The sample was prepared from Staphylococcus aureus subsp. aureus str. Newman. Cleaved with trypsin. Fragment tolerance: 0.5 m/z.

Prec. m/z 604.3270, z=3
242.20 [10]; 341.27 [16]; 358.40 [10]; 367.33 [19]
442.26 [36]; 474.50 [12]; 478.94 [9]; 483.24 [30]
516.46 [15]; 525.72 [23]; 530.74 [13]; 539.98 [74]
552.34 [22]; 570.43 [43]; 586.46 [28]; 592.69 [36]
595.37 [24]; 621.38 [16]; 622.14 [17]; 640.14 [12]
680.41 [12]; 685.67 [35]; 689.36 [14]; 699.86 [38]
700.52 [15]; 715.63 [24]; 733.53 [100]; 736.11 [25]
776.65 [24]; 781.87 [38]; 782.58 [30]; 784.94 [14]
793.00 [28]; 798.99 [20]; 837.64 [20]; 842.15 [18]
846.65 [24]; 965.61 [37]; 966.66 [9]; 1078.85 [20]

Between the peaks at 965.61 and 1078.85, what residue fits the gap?
The interval measures 113.24 and matches leucine or isoleucine (L/I), residue mass 113.08.

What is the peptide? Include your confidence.
TLK(+8)DELEQIYQTVGR(+10)
Posterior probability: 99%

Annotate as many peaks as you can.
y2: 242.20
y3: 341.27
y4: 442.26
y5: 570.43
y6: 733.53
y6^2: 367.33
y7: 846.65
y13^2: 798.99
b5: 595.37
b7: 837.64
b8: 965.61
b8^2: 483.24
b9: 1078.85
b9^2: 539.98
b10^2: 621.38
b11^2: 685.67
b12^2: 736.11
y8-H2O^2: 478.94
b8-H2O^2: 474.50
b13-H2O^2: 776.65
y9^2 or y5-H2O: 552.34
b8 M+1: 966.66

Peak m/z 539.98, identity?
At m/z 539.98 the ion is b9^2, which denotes the first 9 residues (TLKDELEQI), charge 2+.

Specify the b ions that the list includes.
b5, b7, b8, b9, b10, b11 and b12.

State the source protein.
Phosphoglucomutase (pgcA, Q99RE2), residues 425 to 439.

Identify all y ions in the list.
y2, y3, y4, y5, y6, y7 and y13.